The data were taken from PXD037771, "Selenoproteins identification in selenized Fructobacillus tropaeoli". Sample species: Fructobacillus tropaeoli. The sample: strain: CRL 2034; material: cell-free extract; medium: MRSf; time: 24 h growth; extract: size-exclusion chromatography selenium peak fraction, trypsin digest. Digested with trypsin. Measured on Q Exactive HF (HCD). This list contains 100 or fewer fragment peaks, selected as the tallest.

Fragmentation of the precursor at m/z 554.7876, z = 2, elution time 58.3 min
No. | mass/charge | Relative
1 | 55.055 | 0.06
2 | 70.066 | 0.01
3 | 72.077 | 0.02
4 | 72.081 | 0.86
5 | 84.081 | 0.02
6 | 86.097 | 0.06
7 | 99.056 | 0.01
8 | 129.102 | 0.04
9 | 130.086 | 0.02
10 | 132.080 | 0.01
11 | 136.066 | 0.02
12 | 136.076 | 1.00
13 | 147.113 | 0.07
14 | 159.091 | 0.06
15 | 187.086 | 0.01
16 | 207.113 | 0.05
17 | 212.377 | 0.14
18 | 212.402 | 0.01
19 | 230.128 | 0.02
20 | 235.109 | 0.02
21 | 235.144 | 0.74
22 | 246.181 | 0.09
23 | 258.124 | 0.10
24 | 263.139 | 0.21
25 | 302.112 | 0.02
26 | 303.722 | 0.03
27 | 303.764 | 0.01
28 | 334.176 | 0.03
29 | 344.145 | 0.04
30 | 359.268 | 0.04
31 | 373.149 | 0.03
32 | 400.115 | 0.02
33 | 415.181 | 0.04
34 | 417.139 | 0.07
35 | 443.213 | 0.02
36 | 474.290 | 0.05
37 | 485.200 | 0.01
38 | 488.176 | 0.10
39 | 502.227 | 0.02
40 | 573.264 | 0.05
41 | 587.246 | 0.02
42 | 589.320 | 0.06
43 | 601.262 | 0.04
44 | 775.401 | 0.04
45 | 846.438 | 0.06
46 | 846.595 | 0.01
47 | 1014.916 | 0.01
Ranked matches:
- VYAWDDIVK (0.99)
Elemental formula: C53H77N11O15
Mass error: +0.5 ppm
Bonds covered: 7 of 8
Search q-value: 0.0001
Protein: Glutamate--tRNA ligase (gltX, A0ABM9N0E0)
Residues: 170-178
Order taken from the database: V1-Y2
Ions assigned: 147.11: y1; 246.18: y2; 359.27: y3; 474.29: y4; 589.32: y5; 775.40: y6; 846.44: y7; 263.14: b2; 334.18: b3; 129.10: y1-18; 130.09: y1-17; 235.14: a2; 207.11: internal YA-28; 230.13: internal AW-28; 235.11: internal YA; 258.12: internal AW; 302.11: internal WD; 344.15: internal DDI; 373.15: internal AWD; 417.14: internal WDD; 443.21: internal DDIV; 488.18: internal AWDD; 72.08: immonium V; 84.08: immonium K-17; 86.10: immonium L/I; 136.08: immonium Y; 159.09: immonium W